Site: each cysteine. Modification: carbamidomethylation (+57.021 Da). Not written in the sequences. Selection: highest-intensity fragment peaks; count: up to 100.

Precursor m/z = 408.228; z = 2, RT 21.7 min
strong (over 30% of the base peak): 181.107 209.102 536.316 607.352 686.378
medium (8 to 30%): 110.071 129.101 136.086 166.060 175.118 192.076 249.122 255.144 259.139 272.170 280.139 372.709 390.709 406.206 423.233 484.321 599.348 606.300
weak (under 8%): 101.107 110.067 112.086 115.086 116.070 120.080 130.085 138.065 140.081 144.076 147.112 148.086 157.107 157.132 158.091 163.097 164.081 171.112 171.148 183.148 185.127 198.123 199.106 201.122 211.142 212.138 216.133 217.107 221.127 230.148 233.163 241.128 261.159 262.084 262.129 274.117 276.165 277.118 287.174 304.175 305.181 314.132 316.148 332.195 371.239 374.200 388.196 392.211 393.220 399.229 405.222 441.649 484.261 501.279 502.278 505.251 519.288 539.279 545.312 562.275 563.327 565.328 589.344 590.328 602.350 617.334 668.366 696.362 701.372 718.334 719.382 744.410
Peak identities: 175.118 (y(1) +R); 276.165 (y(2) +T); 423.233 (y(3) +F); 536.316 (y(4) +L); 607.352 (y(5) +A); 744.410 (y(6) +H); 372.709 (y(6)(2+)); 209.102 (b(2) +AH); 280.139 (b(3) +A); 393.220 (b(4) +L); 157.107 (y(1)-H2O); 158.091 (y(1)-NH3); 259.139 (y(2)-NH3); 405.222 (y(3)-H2O); 406.206 (y(3)-NH3); 519.288 (y(4)-NH3); 589.344 (y(5)-H2O); 590.328 (y(5)-NH3); 262.129 (b(3)-H2O); 181.107 (a(2)); 157.132 (int(AL-CO)); 185.127 (int(AL)); 221.127 (int(FT-CO)); 233.163 (int(LF-CO)); 249.122 (int(FT)); 261.159 (int(LF)); 332.195 (int(ALF)); 110.071 (immonium H); 112.086 (immonium R-NH3); 120.080 (immonium F)
Plausible peptides:
- AHALFTR | confident
Modified residues: none
Theoretical neutral mass: 814.4450 Da
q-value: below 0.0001
Observed mass: 814.441 Da
Residues the ladder does not order: none

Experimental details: Protein cleavage by trypsin. Note that the data were acquired on Orbitrap Fusion Lumos with HCD fragmentation.